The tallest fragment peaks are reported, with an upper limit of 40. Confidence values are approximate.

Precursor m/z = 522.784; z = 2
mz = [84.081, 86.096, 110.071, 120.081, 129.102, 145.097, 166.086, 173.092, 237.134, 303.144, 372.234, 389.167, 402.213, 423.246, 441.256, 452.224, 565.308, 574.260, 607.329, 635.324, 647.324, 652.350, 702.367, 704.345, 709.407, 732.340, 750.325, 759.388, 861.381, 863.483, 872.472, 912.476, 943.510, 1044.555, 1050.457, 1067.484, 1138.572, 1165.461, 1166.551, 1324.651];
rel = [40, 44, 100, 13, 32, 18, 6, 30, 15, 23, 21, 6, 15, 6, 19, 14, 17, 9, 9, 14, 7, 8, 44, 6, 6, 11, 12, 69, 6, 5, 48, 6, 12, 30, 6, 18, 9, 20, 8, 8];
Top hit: TAIGHINRY, probability 99%
Elemental formula: C46H73N15O13
Matched intensity: 54%
Cleavages seen: 7 of 8
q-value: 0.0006
Source protein: Endoribonuclease Dicer (DICER1, Q9UPY3)
Location: 629-637
Precursor neutral mass: 1043.553 Da
Peak identities: 110.071 immonium H; 759.388 y6; 872.472 y7; 86.096 immonium L/I; 702.367 y5; 1044.555 precursor; 173.092 b2; 145.097 a2; 565.308 y4; 452.224 y3; 943.510 y8; 863.483 b8

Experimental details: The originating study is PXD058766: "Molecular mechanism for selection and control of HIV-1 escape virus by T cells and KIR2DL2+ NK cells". Species listed for the study: Homo sapiens and Human immunodeficiency virus 1. Sample conditions: strain: CD4.221-C*12:02; material: B lymphoblastoid cells; treatment: HIV-1 NL4-3 infection; genotype: virus wild type; time: 3 days post infection; extract: HLA class I peptides (W6/32 immunoprecipitation); fraction: odd fraction pool. Protease treatment was omitted before the peptides were measured. Run on Q Exactive HF.